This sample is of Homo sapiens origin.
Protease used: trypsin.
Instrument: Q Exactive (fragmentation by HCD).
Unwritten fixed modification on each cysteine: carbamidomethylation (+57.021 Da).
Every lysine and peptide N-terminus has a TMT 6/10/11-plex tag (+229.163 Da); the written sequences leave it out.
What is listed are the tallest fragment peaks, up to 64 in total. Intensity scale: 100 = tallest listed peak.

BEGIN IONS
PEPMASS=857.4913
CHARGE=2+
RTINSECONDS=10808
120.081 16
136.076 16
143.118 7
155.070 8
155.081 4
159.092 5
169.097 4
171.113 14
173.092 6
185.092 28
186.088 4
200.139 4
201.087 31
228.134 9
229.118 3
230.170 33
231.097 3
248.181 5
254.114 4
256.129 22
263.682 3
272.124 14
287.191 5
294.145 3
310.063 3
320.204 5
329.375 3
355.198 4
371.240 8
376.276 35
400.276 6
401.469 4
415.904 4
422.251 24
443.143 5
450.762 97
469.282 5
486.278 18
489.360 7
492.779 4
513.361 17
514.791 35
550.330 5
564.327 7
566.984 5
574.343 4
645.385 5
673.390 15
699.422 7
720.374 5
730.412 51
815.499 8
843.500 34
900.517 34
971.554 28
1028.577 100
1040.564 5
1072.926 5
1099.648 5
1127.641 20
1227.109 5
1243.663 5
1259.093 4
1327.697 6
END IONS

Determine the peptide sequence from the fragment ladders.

The neutral mass of the precursor (m/z 857.4913, 2+) is 1712.968 Da.

b series (read from the N-terminus; start 1.007, a proton):
b1 287.191: +286.184 = G with the terminal +229.16
b2 400.276: +113.085 = L/I
b3 513.361: +113.085 = L/I
b4 673.390: +160.029 = C(+57.02)
b5 730.412: +57.022 = G
b6 843.500: +113.088 = L/I
b7 900.517: +57.017 = G
b8 971.554: +71.037 = A
b9 1028.577: +57.023 = G
b10 1127.641: +99.064 = V
Subtract the last b ion from the whole peptide (MH+, less water): 568.32 = a gap, left open

So far the sequence reads GLLCGLGAGV(568.32 Da), with masses in place of the unread parts. Leu and Ile weigh the same, so both are written L.

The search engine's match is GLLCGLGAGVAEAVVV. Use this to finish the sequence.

Gap 568.32 -> AEAVVV (568.322)
Peptide mass: 1712.970 Da (calculated).

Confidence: 0.99
Marked peaks:
1028.58  b9
730.41  b5
843.50  b6
900.52  b7
230.17  whole tag
971.55  b8
1127.64  b10
513.36  b3
673.39  b4
272.12  internal AEA
228.13  internal GLG
815.50  a6
400.28  b2
1099.65  a10
287.19  b1
254.11  internal AEA-H2O
186.09  internal GAG